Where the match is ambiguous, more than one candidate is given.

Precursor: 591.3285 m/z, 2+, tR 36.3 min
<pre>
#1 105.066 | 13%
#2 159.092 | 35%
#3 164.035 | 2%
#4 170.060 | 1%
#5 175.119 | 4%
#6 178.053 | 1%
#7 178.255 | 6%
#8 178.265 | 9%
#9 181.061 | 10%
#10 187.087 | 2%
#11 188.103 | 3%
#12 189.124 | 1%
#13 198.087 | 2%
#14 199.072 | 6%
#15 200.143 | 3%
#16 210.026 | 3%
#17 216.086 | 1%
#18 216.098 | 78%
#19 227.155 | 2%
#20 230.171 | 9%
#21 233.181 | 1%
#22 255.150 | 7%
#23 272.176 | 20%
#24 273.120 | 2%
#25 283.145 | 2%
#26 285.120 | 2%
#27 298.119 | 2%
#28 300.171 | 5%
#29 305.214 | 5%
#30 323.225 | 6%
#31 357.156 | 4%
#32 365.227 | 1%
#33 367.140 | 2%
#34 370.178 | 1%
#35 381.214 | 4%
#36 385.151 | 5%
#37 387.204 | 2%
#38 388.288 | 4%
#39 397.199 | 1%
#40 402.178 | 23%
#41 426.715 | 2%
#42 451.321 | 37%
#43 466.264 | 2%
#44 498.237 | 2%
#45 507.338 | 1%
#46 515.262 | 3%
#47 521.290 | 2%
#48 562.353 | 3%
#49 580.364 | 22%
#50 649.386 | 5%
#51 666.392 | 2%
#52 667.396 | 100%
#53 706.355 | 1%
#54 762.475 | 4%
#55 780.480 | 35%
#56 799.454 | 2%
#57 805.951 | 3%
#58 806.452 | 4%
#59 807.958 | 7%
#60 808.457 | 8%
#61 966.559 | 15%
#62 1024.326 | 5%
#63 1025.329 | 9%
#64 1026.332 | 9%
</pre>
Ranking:
1. SQWLSEK[TMTpro] - 99%
Modified residues: a TMTpro tag on K7 | Formula: C47[13C]7H85N11[15N]2O16 | Explained intensity: 71% | Backbone bonds with an ion: 5 of 6 | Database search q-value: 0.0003 | Order not shown by the fragments: S1-Q2
Identified fragments: Imm-W at 159.092; a2 at 188.103; b2-H2O at 198.087; b2-NH3 at 199.072; b2 at 216.098; WL-CO internal at 272.176; WL internal at 300.171; intact tag at 305.214; b3-NH3 at 385.151; WLS internal at 387.204; b3 at 402.178; y1 at 451.321; b4-NH3 at 498.237; b4 at 515.262; y2-H2O at 562.353; y2 at 580.364; y3-H2O at 649.386; y3 at 667.396; y4-H2O at 762.475; y4 at 780.480; y5 at 966.559

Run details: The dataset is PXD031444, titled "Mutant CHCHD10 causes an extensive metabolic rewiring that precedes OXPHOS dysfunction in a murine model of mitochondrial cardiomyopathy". Derived from Mus musculus. Sample details: material: heart. The digestion used trypsin. The instrument was Orbitrap Fusion Lumos, and the fragmentation method was HCD.